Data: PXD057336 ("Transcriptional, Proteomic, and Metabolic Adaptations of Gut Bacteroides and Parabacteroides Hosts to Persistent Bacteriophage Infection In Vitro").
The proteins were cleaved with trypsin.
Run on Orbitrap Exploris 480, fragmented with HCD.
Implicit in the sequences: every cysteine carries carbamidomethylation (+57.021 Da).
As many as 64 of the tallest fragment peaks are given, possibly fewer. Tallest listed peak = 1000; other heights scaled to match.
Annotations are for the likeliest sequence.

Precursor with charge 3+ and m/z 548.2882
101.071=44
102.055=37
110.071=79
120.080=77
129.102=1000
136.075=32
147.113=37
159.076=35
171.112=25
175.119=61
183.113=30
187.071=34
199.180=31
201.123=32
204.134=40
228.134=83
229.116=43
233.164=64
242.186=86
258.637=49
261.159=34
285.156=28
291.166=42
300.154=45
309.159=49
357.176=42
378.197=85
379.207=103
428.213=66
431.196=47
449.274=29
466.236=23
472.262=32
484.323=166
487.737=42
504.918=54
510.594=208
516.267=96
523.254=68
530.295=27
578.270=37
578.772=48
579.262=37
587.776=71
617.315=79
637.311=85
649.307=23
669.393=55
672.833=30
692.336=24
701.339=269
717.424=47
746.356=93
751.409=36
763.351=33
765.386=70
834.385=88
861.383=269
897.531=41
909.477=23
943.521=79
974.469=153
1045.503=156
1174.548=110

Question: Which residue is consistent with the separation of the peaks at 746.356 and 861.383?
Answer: Gap: 115.027 | Match: aspartate (D) | Residue mass: 115.027

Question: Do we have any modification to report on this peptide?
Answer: No modifications to list.

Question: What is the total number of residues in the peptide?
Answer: It contains 15 residues.

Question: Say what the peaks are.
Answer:
| m/z | ion |
|---|---|
| 175.119 | y1+ |
| 379.207 | y3+ |
| 516.267 | y4+ |
| 258.637 | y4++ |
| 617.315 | y5+ |
| 309.159 | y5++ |
| 746.356 | y6+ |
| 861.383 | y7+ |
| 431.196 | y7++ |
| 974.469 | y8+ |
| 487.737 | y8++ |
| 1045.503 | y9+ |
| 523.254 | y9++ |
| 1174.548 | y10+ |
| 587.776 | y10++ |
| 637.311 | y11++ |
| 672.833 | y12++ |
| 701.339 | y13++ |
| 765.386 | y14++ |
| 510.594 | y14+++ |
| 242.186 | b2+ |
| 669.393 | b7+ |
| 300.154 | y5-H2O++ |
| 578.772 | y10-H2O++ |
| 579.262 | y10-NH3++ |
| 692.336 | y13-H2O++ |
| 291.166 | b6-NH3++ |
| 171.112 | internal AV |
| 201.123 | internal VE-CO |
| 228.134 | internal GAV |
| 229.116 | internal VE |
| 357.176 | internal GAVE |
| 102.055 | E immonium |
| 110.071 | H immonium |
| 120.080 | F immonium |

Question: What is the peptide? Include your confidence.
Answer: LKGAVEAIDETHGFR (high, 99%)